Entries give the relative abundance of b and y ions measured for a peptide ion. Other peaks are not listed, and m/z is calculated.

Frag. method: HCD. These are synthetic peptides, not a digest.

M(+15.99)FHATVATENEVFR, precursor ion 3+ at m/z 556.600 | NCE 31
(175.119 733) y1
(295.111 180) b2
(302.631 85) b5++
(322.187 494) y2
(332.674 13) y5++
(387.684 37) b7++
(421.256 696) y3
(432.170 127) b3
(438.208 87) b8++
(447.719 39) y7++
(483.238 40) y8++
(503.207 106) b4
(550.298 404) y4
(604.255 314) b5
(618.815 7) y11++
(624.272 60) b11++
(664.341 999) y5
(687.344 17) y12++
(703.323 498) b6
(774.360 418) b7
(793.384 348) y6
(875.408 114) b8
(894.432 239) y7
(965.469 105) y8
(1004.451 38) b9
(1118.494 6) b10
(1247.536 4) b11

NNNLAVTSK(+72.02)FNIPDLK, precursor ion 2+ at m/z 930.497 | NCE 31
(147.113 280) y1
(229.093 724) b2
(260.197 302) y2
(343.136 624) b3
(456.220 345) b4
(472.277 999) y4
(527.257 129) b5
(581.299 42) b10++
(585.361 97) y5
(667.372 22) y11++
(699.404 164) y6
(727.373 26) b7
(759.432 4) y13++
(816.454 16) y14++
(846.472 183) y7
(873.475 4) y15++
(1014.521 15) b9
(1046.588 65) y8
(1133.620 60) y9
(1161.590 38) b10
(1234.668 236) y10
(1333.736 211) y11
(1388.717 41) b12
(1404.773 202) y12
(1517.857 22) y13
(1631.900 13) y14
(1713.881 14) b15

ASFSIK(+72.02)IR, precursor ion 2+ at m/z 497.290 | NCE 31
(159.076 254) b2
(175.119 151) y1
(288.203 155) y2
(301.205 39) y4++
(306.145 28) b3
(344.721 10) y5++
(393.177 44) b4
(418.255 74) y6++
(488.319 421) y3
(601.403 377) y4
(688.435 999) y5
(706.377 28) b6
(835.504 310) y6
(922.536 44) y7

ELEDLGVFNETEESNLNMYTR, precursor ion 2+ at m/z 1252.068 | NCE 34
(175.119 950) y1
(243.134 356) b2
(439.230 243) y3
(487.203 316) b4
(684.313 327) y5
(998.472 708) y8
(1127.515 483) y9
(1256.558 344) y10
(1357.605 533) y11
(1486.648 292) y12
(1600.691 330) y13
(1747.759 999) y14
(1903.849 344) y16

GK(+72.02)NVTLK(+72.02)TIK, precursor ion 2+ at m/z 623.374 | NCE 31
(147.113 531) y1
(258.145 999) b2
(260.197 179) y2
(361.245 368) y3
(372.188 491) b3
(443.256 355) b7++
(471.256 152) b4
(550.322 37) b9++
(561.361 247) y4
(572.304 63) b5
(594.864 55) y9++
(674.445 241) y5
(775.492 891) y6
(874.561 250) y7
(885.504 43) b7
(988.604 890) y8

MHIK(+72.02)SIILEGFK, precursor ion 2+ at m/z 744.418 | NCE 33
(147.113 127) y1
(269.107 999) b2
(294.181 62) y2
(351.203 196) y3
(382.191 327) b3
(480.245 125) y4
(582.307 97) b4
(593.329 143) y5
(669.339 35) b5
(678.898 222) y11++
(706.413 76) y6
(782.423 82) b6
(819.497 57) y7
(895.507 90) b7
(906.529 234) y8
(1008.591 33) b8
(1106.646 404) y9
(1137.634 27) b9
(1194.655 37) b10
(1219.730 396) y10
(1356.789 19) y11